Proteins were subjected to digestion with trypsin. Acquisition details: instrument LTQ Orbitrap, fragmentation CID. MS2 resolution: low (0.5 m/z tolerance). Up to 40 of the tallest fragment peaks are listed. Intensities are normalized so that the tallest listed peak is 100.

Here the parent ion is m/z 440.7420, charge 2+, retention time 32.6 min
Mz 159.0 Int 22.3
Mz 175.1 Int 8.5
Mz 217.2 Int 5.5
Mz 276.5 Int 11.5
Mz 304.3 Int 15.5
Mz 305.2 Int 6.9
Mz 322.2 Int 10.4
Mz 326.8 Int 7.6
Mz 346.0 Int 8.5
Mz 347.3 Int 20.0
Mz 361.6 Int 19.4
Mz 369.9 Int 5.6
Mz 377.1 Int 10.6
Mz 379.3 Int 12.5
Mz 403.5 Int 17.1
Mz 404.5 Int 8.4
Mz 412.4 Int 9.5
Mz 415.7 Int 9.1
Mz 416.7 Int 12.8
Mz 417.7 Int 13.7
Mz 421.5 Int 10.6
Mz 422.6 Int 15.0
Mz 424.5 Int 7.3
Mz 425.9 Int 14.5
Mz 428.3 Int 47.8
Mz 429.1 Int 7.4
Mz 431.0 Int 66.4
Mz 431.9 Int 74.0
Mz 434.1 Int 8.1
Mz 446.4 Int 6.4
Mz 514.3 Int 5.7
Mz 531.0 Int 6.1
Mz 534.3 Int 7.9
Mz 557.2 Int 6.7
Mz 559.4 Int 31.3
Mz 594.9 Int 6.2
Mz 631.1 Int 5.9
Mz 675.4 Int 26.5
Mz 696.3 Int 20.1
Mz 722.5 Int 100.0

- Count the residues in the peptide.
  Peptide length = 7 residues.

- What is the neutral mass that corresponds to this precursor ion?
  879.469 Da = 2 × (m/z − 1.00728).

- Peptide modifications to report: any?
  No.

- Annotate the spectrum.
  m/z 175.1: y1 +R
m/z 431.0: y3 +QQ
m/z 559.4: y4 +Q
m/z 696.3: y5 +H
m/z 322.2: b3 +LAH
m/z 304.3: b3-H2O
m/z 431.9: precursor-H2O^2

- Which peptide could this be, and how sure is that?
  LAHQQQR 95%

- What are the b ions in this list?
  b3.

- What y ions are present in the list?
  y1, y3, y4 and y5.

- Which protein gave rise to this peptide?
  Extracellular matrix protein 2 (ECM2, O94769), residues 260 to 266.